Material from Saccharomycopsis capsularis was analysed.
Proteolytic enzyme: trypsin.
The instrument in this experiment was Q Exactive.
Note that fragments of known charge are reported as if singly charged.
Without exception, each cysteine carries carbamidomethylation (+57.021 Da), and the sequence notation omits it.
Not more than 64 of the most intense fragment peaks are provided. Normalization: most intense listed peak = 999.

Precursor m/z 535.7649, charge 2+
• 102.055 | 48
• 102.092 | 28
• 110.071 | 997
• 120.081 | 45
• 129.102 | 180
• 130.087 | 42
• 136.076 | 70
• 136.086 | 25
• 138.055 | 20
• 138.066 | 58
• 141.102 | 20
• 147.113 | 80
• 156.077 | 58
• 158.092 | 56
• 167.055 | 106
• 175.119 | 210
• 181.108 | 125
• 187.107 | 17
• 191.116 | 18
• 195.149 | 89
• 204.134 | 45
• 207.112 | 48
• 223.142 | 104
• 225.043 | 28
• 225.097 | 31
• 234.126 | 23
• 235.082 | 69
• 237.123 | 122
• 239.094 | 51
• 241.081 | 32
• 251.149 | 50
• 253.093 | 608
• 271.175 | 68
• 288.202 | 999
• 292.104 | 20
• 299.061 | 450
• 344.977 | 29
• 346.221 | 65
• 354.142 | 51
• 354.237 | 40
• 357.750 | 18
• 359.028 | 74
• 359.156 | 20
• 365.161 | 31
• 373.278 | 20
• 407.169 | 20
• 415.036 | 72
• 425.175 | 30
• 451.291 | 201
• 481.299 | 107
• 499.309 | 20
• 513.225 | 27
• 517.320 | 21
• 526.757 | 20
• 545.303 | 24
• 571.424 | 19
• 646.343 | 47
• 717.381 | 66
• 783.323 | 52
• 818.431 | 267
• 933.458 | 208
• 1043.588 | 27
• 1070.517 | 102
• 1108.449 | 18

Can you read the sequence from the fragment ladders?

Given a precursor m/z of 535.7649 and a charge of 2+, the neutral mass equals 1069.515 Da.

Reading from the C-terminal end, the y series starts at water plus a proton (19.018):
y1 175.119: +156.101 = R
y2 288.202: +113.083 = L/I
y? 545.303: +257.101 = a gap that could be A + W, or C(+57.02) + P, or E + Q
y? 646.343: +101.040 = T
y? 717.381: +71.038 = A
y? 818.431: +101.050 = T
y? 933.458: +115.027 = D
Difference between MH+ and the last y ion: 137.06 = H

Start at 1.007 (a proton) and follow the b series from the N-terminus:
b2 253.093: +252.086 = a gap that could be D + H
b3 354.142: +101.049 = T
b4 425.175: +71.033 = A
b? 783.323: +358.148 = an unresolved gap
Subtracting water and the last b ion from MH+: 269.19 = a gap that could be L/I + R

From these steps alone: HDTAT{257.101}LR. L stands for leucine or isoleucine, which have the same mass.

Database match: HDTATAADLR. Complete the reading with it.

AAD accounts for the 257.101 gap (calc. 257.101).
Total: 1069.515 Da calculated, 1069.515 Da from the precursor.

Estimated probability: 99%
Ions assigned:
175.12 → y1+
288.20 → y2+
545.30 → y5+
646.34 → y6+
717.38 → y7+
818.43 → y8+
933.46 → y9+
253.09 → b2+
354.14 → b3+
425.18 → b4+
783.32 → b8+
158.09 → y1-NH3+
271.18 → y2-NH3+
235.08 → b2-H2O+
407.17 → b4-H2O+
225.10 → a2+
526.76 → precursor-H2O++
1070.52 → precursor+
359.16 → int. TAAD
110.07 → imm. H